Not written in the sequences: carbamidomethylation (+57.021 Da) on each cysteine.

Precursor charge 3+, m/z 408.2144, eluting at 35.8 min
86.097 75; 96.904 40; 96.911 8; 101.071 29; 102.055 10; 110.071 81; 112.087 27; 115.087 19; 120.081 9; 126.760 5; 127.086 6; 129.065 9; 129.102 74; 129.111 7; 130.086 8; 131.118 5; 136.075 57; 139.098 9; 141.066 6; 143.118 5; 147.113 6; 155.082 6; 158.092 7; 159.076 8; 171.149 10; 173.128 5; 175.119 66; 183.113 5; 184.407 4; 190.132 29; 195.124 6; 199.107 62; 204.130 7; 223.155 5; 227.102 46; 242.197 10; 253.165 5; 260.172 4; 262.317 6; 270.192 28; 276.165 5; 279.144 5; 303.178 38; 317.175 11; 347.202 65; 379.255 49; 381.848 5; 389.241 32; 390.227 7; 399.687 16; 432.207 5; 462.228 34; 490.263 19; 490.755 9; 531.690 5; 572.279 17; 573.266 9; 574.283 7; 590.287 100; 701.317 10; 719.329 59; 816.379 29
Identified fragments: 175.119 (y1), 276.165 (y2), 347.202 (y3), 462.228 (y4), 590.287 (y5), 719.329 (y6), 816.379 (y7), 270.192 (b2), 204.130 (b3++), 317.175 (b5++), 158.092 (y1-NH3), 572.279 (y5-H2O), 573.266 (y5-NH3), 701.317 (y6-H2O), 399.687 (y7-H2O++), 253.165 (b2-NH3), 127.086 (b2-NH3++), 389.241 (b3-H2O), 390.227 (b3-NH3), 195.124 (b3-H2O++), 129.111 (a1), 242.197 (a2), 379.255 (a3), 199.107 (int(PE-CO)), 227.102 (int(PE)), 86.097 (imm. L/I), 101.071 (imm. Q), 102.055 (imm. E), 110.071 (imm. H), 112.087 (imm. R-NH3)
Putative peptide: RLHPEQDATR [firm, 99%]
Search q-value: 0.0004 | Precursor neutral mass: 1221.621 Da

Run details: Taxon: Phormidium sp. OSCR. The sample: material: cell pellet; treatment: 13C-bicarbonate (2% 13C); setting: stirred photobioreactor, 16:8 h light:dark. Digestion of the proteins employed trypsin. Tandem mass spectra were obtained on Q Exactive by means of HCD fragmentation.